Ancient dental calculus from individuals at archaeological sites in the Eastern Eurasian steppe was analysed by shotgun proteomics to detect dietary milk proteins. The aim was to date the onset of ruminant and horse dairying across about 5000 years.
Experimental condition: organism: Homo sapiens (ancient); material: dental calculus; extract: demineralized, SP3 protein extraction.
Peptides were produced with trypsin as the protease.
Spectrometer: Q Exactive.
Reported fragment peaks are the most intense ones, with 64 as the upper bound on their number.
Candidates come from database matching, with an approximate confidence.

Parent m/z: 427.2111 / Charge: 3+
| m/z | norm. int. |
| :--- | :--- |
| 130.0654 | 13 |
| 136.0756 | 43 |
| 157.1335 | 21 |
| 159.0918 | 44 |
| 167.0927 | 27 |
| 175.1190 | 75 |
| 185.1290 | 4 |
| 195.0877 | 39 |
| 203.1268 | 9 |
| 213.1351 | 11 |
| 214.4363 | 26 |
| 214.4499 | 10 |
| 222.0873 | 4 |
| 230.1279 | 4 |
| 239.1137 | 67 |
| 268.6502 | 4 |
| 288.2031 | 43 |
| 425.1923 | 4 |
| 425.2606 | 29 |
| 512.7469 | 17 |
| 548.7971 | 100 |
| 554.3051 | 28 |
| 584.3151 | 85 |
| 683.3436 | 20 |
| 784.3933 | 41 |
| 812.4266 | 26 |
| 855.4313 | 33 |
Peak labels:
- Imm-W, 159.0918
- y1, 175.1190
- y3 2+, 213.1351
- b2, 239.1137
- y4-H2O 2+, 268.6502
- y2, 288.2031
- b3, 425.1923
- y3, 425.2606
- y8-NH3 2+, 512.7469
- y4, 554.3051
- y5, 683.3436
- y6, 784.3933
- y7, 855.4313
Putative IDs: {"THWATEEHLR": "confident, 99%"}
Mods: none | Mass error: +0.7 ppm | Intensity explained: 50% | Bonds covered: 8 of 9 | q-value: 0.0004 | Measured neutral mass: 1278.611 Da | Residues the ladder does not order: T1-H2